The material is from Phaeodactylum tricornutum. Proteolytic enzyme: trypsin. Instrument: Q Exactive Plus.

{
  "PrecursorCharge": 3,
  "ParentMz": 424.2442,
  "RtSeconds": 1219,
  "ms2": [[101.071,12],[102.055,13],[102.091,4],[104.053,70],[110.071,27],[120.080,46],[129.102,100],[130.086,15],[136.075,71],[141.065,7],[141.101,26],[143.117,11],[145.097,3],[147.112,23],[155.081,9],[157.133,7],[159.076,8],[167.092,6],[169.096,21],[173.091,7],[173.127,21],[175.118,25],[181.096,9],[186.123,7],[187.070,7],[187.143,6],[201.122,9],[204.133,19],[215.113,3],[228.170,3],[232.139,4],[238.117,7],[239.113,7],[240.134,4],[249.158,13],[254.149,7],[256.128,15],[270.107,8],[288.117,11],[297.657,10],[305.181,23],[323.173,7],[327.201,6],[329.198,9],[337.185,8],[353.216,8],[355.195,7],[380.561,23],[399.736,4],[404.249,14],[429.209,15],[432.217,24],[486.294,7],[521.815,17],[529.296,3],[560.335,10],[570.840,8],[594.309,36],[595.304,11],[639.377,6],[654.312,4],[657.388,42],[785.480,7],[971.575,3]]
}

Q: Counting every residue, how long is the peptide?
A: Its length is 13 residues.

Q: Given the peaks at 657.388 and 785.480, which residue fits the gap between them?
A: Difference 128.092, in line with lysine (K) (residue mass 128.095).

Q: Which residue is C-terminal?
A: Lysine, K.

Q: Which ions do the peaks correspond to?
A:
immonium M: 104.05
y1-H2O: 129.10
y1-NH3: 130.09
y1: 147.11
y2-H2O: 186.12
y2: 204.13
PAS-H2O internal: 238.12
PGV internal: 254.15
PAS internal: 256.13
y3: 305.18
y7(2+): 329.20
PGVV internal: 353.22
PASV internal: 355.20
y12(3+): 380.56
y4: 404.25
y10(2+): 486.29
y11(2+): 521.82
y6: 560.34
y7-H2O: 639.38
y7: 657.39
y8: 785.48
y10: 971.58

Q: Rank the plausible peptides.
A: MPASVKPGVVTGK - 0.99